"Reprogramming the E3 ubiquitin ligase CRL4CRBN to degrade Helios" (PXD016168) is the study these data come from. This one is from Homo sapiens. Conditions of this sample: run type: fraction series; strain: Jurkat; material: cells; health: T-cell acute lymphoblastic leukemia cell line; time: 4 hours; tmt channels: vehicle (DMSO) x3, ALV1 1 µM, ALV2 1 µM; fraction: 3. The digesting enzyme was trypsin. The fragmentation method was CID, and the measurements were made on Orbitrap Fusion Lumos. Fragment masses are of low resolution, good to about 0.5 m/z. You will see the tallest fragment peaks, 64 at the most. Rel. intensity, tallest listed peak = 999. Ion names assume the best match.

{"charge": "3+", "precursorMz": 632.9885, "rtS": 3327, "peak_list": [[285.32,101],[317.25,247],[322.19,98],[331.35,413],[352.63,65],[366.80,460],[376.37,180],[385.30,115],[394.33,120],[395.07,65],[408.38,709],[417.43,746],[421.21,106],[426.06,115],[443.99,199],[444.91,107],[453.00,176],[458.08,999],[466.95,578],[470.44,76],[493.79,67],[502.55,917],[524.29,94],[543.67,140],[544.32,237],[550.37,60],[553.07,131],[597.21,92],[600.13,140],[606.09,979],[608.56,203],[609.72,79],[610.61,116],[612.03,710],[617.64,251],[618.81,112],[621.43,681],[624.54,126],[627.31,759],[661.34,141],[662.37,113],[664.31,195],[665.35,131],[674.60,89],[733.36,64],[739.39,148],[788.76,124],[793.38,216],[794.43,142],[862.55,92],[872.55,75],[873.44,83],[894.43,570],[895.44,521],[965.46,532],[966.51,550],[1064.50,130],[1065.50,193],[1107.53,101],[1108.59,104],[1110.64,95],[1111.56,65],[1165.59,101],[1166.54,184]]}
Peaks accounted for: y2 +FR 322.19 | y3 +V 421.21 | y4 +E 550.37 | y5 +N 664.31 | y6 +E 793.38 | y7 +T 894.43 | y8 +A 965.46 | y9 +V 1064.50 | y10 +T 1165.59 | b2 +[TMT6plex]-M[Oxidation]F 524.29 | b3 +H 661.34 | b3^2 331.35 | b4^2 +A 366.80 | b5^2 +T 417.43 | b6^2 +V 466.95 | b7^2 +A 502.55 | b8^2 +T 553.07 | b9^2 +E 617.64 | b10^2 +N 674.60 | b12^2 +EV 788.76 | b9-18^2 608.56 | precursor-18^3 627.31 | y6 iso1 794.43
Candidate sequences:
1) [TMT6plex]-M[Oxidation]FHATVATENEVFR - 0.99
Molecular formula: C81[13C]4H130N21[15N]O25S
Precursor error: +1.8 ppm
Intensity explained: 43%
Backbone bonds with an ion: 11 of 13
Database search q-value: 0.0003
Source protein: Gamma-interferon-inducible protein 16 (IFI16, Q16666)
Location: 599-612
Precursor neutral mass: 1895.944 Da
Order not fixed by the main ion series: M1-F2, F13-R14